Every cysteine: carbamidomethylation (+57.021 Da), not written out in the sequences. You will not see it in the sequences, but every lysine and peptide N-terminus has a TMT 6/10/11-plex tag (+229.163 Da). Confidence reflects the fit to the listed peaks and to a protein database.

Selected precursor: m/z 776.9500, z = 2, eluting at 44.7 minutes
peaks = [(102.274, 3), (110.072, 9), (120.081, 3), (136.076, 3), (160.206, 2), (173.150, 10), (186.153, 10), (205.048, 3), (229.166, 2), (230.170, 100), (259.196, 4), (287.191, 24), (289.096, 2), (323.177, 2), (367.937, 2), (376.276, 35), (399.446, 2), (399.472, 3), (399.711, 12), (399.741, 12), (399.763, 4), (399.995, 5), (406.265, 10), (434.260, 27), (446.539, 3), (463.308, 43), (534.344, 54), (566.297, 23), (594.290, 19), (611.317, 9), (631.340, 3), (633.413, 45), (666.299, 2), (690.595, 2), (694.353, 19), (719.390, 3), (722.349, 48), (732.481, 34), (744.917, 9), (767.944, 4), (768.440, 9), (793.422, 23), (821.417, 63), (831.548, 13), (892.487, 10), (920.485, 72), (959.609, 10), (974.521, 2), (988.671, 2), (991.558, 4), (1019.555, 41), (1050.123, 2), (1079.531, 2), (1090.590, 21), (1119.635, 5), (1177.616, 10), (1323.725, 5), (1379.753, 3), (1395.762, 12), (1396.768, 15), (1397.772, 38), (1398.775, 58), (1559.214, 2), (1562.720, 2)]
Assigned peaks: y1 +K = 376.28, y2 +S = 463.31, y3 +A = 534.34, y4 +V = 633.41, y5 +V = 732.48, y6 +V = 831.55, y7 +Q = 959.61, y8 +C = 1119.64, b1 +G = 287.19, b2 +F = 434.26, b3 +C = 594.29, b4 +Q = 722.35, b5 +V = 821.42, b6 +V = 920.49, b7 +V = 1019.56, b8 +A = 1090.59, b9 +S = 1177.62, a1 = 259.20, a2 = 406.27, a3 = 566.30, a4 = 694.35, a5 = 793.42, a6 = 892.49, a7 = 991.56, parent-H2O++ = 767.94, parent-NH3++ = 768.44, int CQ = 289.10, immonium F = 120.08, cleaved tag = 230.17
Possible identities:
  GFCQVVVASK | confident, 99%
Modifications: only the fixed ones
Molecular formula: C64[13C]8H119N15[15N]2O18S
Intensity explained: 75%
Bond coverage: 9 of 9
Protein match: Solute carrier family 12 member 4 (Slc12a4, Q63632)
Position in protein: 760-769
Precursor neutral mass: 1551.885 Da

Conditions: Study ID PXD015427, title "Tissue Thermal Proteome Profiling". The sample is from Rattus norvegicus. Peptides were produced with trypsin as the protease. MS2 spectra: HCD, acquired on Q Exactive.